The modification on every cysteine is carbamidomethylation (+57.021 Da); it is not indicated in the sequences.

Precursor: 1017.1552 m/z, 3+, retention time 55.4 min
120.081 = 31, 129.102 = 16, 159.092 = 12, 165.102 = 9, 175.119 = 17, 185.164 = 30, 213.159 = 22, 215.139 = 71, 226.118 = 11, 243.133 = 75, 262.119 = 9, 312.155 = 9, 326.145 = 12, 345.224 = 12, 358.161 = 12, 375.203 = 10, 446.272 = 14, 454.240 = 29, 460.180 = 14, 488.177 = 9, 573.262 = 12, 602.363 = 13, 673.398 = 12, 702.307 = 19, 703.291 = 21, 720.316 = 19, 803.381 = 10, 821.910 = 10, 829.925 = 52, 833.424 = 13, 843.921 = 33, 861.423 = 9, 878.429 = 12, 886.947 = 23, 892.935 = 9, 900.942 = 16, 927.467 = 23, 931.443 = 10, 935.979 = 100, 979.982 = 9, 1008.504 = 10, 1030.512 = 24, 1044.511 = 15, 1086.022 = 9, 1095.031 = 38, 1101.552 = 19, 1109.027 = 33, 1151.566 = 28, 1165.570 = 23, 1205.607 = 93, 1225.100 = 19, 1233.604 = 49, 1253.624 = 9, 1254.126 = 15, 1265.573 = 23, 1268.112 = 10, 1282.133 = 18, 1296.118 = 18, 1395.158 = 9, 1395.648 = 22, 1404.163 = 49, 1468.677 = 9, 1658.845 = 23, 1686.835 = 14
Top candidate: no confident match
Neutral mass: 3048.444 Da

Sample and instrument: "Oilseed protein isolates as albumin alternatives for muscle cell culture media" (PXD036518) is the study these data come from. Sample details: organism: Glycine max; material: soybean protein isolate; extract: alkaline extraction, acid precipitation, soluble at pH 7.2, ultrafiltration 3 kDa. Proteins were digested with trypsin. Which instrument and fragmentation? Orbitrap Exploris 480 and HCD.